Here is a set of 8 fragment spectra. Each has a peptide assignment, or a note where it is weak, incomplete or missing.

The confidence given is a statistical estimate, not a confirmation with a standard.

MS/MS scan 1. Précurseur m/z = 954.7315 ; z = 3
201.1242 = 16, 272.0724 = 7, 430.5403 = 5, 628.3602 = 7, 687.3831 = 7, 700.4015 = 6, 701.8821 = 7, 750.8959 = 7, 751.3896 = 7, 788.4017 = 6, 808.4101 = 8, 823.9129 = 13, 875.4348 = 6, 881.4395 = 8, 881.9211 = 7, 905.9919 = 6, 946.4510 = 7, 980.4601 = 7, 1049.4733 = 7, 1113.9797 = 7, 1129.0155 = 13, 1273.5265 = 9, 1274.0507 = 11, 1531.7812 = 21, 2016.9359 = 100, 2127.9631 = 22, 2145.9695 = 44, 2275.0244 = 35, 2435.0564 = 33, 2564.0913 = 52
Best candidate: TVEC(cam)EEGS(ph)EDDESLREMVELAAQR (0.90)
Peak assignments: y6 687.3831; y12^2 701.8821; y13 +E 1531.7812; y14^2 +D 823.9129; y15^2 +D 881.4395; b2 +TV 201.1242; y17-H3PO4^2 980.4601; y18-H3PO4 2016.9359; y19-H3PO4 2145.9695; y19-NH3^2 1113.9797; y20-H3PO4 2275.0244; y21-H3PO4 2435.0564; y22-H3PO4 2564.0913

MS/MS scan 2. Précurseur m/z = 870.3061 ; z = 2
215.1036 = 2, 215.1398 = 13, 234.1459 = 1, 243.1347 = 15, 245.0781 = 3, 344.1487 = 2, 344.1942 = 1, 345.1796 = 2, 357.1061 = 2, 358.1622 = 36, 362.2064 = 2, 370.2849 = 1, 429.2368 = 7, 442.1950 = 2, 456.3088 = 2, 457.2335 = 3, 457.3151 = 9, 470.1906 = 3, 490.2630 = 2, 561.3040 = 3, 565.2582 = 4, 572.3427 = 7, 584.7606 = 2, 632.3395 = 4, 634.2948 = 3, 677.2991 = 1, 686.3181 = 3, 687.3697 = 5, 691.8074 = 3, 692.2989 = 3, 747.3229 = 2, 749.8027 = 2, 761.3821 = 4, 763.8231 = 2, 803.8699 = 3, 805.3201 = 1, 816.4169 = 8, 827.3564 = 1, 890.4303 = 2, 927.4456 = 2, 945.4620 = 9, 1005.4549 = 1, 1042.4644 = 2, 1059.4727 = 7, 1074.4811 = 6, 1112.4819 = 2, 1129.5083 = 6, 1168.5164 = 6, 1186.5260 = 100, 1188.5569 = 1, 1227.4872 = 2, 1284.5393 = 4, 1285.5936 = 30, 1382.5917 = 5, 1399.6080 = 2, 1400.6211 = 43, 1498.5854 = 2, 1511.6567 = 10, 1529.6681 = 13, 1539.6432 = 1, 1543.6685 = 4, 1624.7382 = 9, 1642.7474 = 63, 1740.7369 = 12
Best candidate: GDS(ph)DIS(ph)DEEAAQQSK (0.90)
Peak assignments: y2 +SK 234.1459; y3 +Q 362.2064; y4 +Q 490.2630; y5 +A 561.3040; y6 +A 632.3395; y7 +E 761.3821; y8 +E 890.4303; y9 +D 1005.4549; y3-H2O 344.1942; y3-NH3 345.1796; y10-H3PO4 1074.4811; b4-H3PO4 357.1061; b5-H3PO4 470.1906

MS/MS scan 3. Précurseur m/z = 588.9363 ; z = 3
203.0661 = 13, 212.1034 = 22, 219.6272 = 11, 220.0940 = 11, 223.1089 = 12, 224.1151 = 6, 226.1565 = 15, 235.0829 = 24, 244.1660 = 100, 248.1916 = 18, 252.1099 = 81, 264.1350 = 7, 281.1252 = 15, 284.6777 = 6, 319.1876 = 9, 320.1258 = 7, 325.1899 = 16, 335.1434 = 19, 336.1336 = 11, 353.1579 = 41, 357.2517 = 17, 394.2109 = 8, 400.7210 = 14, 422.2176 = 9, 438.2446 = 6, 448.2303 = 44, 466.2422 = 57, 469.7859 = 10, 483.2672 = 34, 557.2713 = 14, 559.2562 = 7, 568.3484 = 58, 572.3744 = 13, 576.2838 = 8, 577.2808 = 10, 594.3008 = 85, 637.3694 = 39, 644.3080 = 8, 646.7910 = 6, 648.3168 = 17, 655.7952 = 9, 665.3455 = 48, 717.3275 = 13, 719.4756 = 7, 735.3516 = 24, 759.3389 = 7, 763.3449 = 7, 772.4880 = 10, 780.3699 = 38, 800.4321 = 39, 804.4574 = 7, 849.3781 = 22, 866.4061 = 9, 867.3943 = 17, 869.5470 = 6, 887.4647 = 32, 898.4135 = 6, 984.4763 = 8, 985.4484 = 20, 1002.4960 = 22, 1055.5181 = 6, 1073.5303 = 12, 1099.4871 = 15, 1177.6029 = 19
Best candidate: NHTLQADSYS(ph)PNLPK (0.99)
Peak assignments: y2 +PK 244.1660; y3 +L 357.2517; y5 +PN 568.3484; y5^2 284.6777; y6 +S(ph) 735.3516; y7 +Y 898.4135; y8 +S 985.4484; b2 +NH 252.1099; b3 +T 353.1579; b4 +L 466.2422; b5 +Q 594.3008; b6 +A 665.3455; b7 +D 780.3699; b8 +S 867.3943; y2-H2O 226.1565; y6-H3PO4 637.3694; y6-H2O 717.3275; y6-H3PO4^2 319.1876; y7-H3PO4 800.4321; y7-H3PO4^2 400.7210; y8-H3PO4 887.4647; y9-H3PO4 1002.4960; y10-H3PO4 1073.5303; b2-NH3 235.0829; b3-H2O 335.1434; b3-NH3 336.1336; b4-H2O 448.2303; b5-H2O 576.2838; b5-NH3 577.2808; b6-NH3 648.3168; b7-NH3 763.3449; b8-H2O 849.3781; b10-H3PO4 1099.4871; b12-H3PO4^2 655.7952; a2 224.1151; a4 438.2446; int. DS 203.0661; int. PN 212.1034; int. PNL 325.1899

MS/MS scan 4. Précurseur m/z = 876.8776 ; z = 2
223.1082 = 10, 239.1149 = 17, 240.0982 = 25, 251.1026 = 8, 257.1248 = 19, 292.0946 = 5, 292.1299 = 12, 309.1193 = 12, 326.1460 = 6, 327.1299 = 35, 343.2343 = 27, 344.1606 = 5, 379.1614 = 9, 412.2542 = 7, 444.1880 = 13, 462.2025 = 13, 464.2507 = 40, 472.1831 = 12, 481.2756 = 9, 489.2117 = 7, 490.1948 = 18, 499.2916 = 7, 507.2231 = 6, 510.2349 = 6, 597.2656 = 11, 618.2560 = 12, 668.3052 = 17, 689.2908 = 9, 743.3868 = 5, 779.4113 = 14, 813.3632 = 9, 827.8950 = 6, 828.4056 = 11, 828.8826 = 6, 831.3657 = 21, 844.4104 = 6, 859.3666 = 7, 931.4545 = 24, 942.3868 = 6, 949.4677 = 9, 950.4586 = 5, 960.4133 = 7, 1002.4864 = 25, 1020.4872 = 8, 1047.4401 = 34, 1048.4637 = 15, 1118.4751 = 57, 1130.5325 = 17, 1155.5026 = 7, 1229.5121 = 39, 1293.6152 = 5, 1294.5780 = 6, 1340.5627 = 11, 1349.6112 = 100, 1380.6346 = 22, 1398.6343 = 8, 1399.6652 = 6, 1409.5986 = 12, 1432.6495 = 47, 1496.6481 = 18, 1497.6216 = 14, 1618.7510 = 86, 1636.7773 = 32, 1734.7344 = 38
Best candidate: QQSYQASEYASS(ph)PVK (0.98)
Peak assignments: y3 +PVK 343.2343; y4 +S(ph) 510.2349; y5 +S 597.2656; y6 +A 668.3052; y7 +Y 831.3657; y8 +E 960.4133; y9 +S 1047.4401; y10 +A 1118.4751; y12 +YQ 1409.5986; y13 +S 1496.6481; b2 +QQ 257.1248; b3 +S 344.1606; b4 +Y 507.2231; y4-H3PO4 412.2542; y5-H3PO4 499.2916; y7-H2O 813.3632; y8-H2O 942.3868; y9-H3PO4 949.4677; y10-H3PO4 1020.4872; y11-NH3 1229.5121; y13-H3PO4 1398.6343; b2-H2O 239.1149; b2-NH3 240.0982; b3-H2O 326.1460; b3-NH3 327.1299; b4-H2O 489.2117; b4-NH3 490.1948; b5-NH3 618.2560; b6-NH3 689.2908; prec-H3PO4^2 827.8950; int. SY-CO 223.1082; int. SY 251.1026; int. YQ 292.1299; int. QSY 379.1614

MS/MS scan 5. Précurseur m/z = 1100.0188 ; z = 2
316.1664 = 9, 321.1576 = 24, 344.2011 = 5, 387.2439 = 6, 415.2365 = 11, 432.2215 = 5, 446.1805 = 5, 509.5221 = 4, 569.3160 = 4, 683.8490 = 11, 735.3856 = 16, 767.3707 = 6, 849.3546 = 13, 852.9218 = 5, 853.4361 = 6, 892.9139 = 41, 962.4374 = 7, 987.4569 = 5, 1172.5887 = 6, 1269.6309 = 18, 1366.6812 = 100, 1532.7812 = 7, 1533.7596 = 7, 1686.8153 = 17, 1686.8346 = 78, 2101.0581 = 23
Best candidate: VPFAPGPS(ph)PPPLLGNMDQER (0.90)
Peak assignments: y3 +QER 432.2215; y7 849.3546; y8 +L 962.4374; y10 +PL 1172.5887; y11 +P 1269.6309; y12 +P 1366.6812; y12^2 683.8490; y16^2 892.9139; b3 +VPF 344.2011; b4 +A 415.2365; b6 +PG 569.3160; y14-H3PO4 1532.7812; y16-H3PO4 1686.8346; b8-H3PO4 735.3856; a4 387.2439; int. PFA 316.1664

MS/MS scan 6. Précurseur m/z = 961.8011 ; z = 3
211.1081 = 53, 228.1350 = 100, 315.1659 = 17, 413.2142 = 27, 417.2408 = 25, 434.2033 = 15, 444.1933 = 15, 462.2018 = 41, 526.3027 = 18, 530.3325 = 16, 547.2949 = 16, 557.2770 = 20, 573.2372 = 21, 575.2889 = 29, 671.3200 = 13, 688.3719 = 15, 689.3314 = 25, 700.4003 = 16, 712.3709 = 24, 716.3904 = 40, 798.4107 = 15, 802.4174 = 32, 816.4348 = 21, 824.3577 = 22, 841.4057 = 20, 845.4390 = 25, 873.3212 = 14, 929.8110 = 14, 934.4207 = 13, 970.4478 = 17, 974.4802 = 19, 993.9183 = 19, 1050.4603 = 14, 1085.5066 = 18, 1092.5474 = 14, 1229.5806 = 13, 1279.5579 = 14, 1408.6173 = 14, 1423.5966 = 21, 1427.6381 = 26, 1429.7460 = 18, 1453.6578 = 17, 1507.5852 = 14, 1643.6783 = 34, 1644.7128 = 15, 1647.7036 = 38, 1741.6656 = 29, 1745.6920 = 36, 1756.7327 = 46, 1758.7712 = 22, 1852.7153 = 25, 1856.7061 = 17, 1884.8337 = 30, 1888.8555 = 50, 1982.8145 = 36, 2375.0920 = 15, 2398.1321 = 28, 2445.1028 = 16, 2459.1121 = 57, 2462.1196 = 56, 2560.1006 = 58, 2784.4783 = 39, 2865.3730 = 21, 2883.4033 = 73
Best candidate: ENREENPGLTSPEPQLPKS(ph)PTDLVR (0.60)
Peak assignments: y6 700.4003; y7^2 +S(ph) 434.2033; y9 +PK 1092.5474; b13 1453.6578; prec 2883.4033

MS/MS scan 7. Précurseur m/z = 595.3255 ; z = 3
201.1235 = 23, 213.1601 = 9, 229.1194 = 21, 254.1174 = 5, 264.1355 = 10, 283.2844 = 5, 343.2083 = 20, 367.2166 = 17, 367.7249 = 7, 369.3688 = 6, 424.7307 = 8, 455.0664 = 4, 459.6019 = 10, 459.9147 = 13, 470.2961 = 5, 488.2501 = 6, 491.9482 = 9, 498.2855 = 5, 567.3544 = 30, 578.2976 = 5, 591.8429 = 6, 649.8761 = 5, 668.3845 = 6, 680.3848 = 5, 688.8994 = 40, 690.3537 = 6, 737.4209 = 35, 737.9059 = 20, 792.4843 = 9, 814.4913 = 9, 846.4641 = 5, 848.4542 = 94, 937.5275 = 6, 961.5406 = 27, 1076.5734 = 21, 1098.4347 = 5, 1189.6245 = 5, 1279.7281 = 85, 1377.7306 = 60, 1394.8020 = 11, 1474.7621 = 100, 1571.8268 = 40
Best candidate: VLPPPAGYVPIRT(ph)PAR (0.90)
Peak assignments: y3 +PAR 343.2083; y12 1377.7306; y13 +P 1474.7621; y14 +P 1571.8268; b2 +VL 213.1601; y7-H3PO4 792.4843; y11-H3PO4^2 591.8429; y12-H3PO4 1279.7281; y13-H3PO4^2 688.8994; y14-H3PO4^2 737.4209; int. PAGYV 488.2501

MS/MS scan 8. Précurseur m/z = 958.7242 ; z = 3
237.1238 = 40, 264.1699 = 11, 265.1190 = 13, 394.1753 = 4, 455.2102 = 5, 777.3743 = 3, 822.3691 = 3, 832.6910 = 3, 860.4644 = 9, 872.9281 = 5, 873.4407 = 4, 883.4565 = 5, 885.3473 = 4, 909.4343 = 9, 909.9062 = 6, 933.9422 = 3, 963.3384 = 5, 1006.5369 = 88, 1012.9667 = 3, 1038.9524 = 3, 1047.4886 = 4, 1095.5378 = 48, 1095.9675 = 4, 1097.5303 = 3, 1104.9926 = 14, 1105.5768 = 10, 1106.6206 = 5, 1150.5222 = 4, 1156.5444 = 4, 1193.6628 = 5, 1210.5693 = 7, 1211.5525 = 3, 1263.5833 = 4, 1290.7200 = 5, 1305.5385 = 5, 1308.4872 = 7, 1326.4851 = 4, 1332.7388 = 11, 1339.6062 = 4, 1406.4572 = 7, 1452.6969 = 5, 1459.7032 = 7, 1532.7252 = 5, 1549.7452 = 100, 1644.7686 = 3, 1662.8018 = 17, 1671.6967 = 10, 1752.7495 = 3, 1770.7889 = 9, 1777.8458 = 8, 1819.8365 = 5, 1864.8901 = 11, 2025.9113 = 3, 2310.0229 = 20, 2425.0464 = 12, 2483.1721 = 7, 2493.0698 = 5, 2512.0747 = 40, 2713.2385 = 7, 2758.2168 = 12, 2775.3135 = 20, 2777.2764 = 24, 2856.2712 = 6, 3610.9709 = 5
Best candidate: TYSDTDS(ph)C(cam)SDIPLEDPDRPVHC(cam)SK (0.95)
Peak assignments: y3 +C(cam)SK 394.1753; y7 883.4565; y9 +PD 1095.5378; y10 +D 1210.5693; y11 +E 1339.6062; y12 +L 1452.6969; y13 +P 1549.7452; y15 +DI 1777.8458; y16 +S 1864.8901; y17^2 +C(cam) 1012.9667; y22^2 1305.5385; b2 +TY 265.1190; y13-NH3 1532.7252; y19-H3PO4^2 1104.9926; y20-H3PO4 2310.0229; y21-H3PO4 2425.0464; y22-H3PO4 2512.0747; a2 237.1238

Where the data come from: The sample under study is from Homo sapiens. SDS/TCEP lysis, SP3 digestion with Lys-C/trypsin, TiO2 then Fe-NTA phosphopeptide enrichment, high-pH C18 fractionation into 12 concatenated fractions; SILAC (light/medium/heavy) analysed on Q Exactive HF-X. enzyme=trypsin. Spectra were acquired on Q Exactive HF-X. Note that fragments of known charge are reported as if singly charged.